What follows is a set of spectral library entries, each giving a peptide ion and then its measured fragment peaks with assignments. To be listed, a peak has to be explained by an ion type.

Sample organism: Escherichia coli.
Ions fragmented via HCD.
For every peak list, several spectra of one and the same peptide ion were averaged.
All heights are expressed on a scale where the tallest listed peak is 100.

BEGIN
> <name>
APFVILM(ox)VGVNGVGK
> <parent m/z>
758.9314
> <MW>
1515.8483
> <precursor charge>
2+
m/z       Relative  assignment
120.081   100       immonium F
129.102   69        y1-H2O
130.086   22        y1-NH3
141.102   17        a2
147.113   33        y1
169.098   32        b2
204.135   25        y2
316.164   36        b3
344.198   25        PFV internal
387.239   18        a4
415.237   30        b4
474.269   16        y5
630.364   26        y7
989.533   21        y10
1102.617  18        y11
END
Match probability: 0.99